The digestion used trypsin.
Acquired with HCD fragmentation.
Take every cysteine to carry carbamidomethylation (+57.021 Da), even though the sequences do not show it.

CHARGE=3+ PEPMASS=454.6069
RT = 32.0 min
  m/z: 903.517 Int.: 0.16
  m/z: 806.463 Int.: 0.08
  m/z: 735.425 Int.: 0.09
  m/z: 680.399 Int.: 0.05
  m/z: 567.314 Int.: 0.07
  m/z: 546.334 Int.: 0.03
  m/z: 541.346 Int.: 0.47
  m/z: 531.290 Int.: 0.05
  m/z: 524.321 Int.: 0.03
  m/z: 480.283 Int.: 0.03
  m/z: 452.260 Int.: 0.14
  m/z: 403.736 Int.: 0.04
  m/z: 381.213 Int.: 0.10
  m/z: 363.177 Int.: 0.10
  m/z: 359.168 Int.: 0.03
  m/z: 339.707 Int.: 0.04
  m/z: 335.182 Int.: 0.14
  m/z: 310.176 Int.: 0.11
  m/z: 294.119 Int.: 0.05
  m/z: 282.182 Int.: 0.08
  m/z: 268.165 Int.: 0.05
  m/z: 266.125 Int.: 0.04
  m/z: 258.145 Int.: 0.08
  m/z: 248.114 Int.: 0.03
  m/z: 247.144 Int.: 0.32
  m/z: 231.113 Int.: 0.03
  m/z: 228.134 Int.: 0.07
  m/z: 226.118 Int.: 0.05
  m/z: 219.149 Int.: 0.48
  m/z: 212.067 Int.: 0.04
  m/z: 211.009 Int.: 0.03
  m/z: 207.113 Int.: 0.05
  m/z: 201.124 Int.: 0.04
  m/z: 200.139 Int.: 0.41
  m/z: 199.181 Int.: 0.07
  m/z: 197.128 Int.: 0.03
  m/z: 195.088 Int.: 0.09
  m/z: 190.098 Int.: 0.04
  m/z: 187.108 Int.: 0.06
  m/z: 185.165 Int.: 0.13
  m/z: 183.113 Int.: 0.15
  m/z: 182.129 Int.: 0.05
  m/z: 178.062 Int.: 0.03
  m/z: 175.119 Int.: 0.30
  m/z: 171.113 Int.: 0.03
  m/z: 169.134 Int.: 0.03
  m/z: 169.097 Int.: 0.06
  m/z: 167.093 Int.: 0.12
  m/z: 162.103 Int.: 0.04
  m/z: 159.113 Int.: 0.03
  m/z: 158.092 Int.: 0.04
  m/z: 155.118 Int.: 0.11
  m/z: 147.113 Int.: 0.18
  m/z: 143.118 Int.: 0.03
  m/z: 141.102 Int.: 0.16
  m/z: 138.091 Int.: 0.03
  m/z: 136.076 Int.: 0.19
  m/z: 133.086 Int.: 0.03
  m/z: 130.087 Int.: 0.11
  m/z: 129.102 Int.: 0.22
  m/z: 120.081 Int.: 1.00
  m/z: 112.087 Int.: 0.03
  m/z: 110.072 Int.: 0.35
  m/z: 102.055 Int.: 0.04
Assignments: 175.119 -> y(1)+, 541.346 -> y(5)+, 339.707 -> y(6)++, 735.425 -> y(7)+, 806.463 -> y(8)+, 403.736 -> y(8)++, 903.517 -> y(9)+, 452.260 -> y(9)++, 247.144 -> b(2)+, 158.092 -> y(1)-NH3+, 524.321 -> y(5)-NH3+, 219.149 -> a(2)+, 141.102 -> internal-PA-CO, 143.118 -> internal-VA-CO, 167.093 -> internal-GH-CO, 169.097 -> internal-PA, 169.134 -> internal-PV-CO, 171.113 -> internal-VA, 195.088 -> internal-GH, 197.128 -> internal-PV, 226.118 -> internal-PAG, 266.125 -> internal-AGH, 268.165 -> internal-PVA, 282.182 -> internal-IPA, 363.177 -> internal-PAGH, 110.072 -> imm(H), 112.087 -> imm(R-NH3), 120.081 -> imm(F)
Top hit: VFVIPAGHPVAVR
ID confidence: almost certain
PTMs: none | Molecular formula: C65H104N18O14 | Monoisotopic mass: 1360.7979 Da | Mass error: +0.7 ppm | Explained intensity: 60% | Backbone bonds with an ion: 7 of 12 | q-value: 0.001 | Measured neutral mass: 1360.799 Da | Cleavage: one end was not made by the enzyme